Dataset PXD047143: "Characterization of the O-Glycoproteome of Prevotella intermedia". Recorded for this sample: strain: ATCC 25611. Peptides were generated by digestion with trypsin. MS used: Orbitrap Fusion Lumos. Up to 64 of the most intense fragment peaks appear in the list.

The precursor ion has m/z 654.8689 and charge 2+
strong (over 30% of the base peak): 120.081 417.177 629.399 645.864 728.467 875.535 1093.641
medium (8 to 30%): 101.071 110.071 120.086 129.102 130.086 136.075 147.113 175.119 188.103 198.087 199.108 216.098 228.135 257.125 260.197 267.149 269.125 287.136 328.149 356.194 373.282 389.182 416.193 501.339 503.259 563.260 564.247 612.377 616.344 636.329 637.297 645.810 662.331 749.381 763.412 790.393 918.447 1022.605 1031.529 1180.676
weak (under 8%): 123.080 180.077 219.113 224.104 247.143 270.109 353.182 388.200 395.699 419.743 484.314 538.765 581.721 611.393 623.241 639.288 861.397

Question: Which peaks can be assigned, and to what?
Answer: 147.11 y1 +K | 260.20 y2 +L | 373.28 y3 +L | 501.34 y4 +Q | 629.40 y5 +Q | 728.47 y6 +V | 875.54 y7 +F | 1022.61 y8 +F | 1093.64 y9 +A | 1180.68 y10 +S | 216.10 b2 +QS | 287.14 b3 +A | 129.10 y1-H2O | 130.09 y1-NH3 | 484.31 y4-NH3 | 612.38 y5-NH3 | 198.09 b2-H2O | 269.13 b3-H2O | 270.11 b3-NH3 | 416.19 b4-H2O | 417.18 b4-NH3 | 563.26 b5-H2O | 564.25 b5-NH3 | 662.33 b6-H2O | 790.39 b7-H2O | 918.45 b8-H2O | 1031.53 b9-H2O | 101.07 a1 | 188.10 a2 | 645.86 parent-H2O^2 | 219.11 AF internal | 228.14 VQ internal | 247.14 FV internal | 257.13 QQ internal | 356.19 VQQ internal | 503.26 FVQQ internal | 120.08 Imm-F

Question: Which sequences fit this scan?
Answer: QSAFFVQQLLK (99%)

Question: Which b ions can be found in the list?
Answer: b2 and b3.

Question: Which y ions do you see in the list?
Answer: y1, y2, y3, y4, y5, y6, y7, y8, y9 and y10.

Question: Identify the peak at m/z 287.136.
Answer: The ion at m/z 287.136 is b3, corresponding to the first 3 residues (QSA), charge 1+.

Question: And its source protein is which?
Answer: Transglycosylase (CTM59_02325, A0A2M8TM29), residues 639 to 649 (shared; other genes: 13).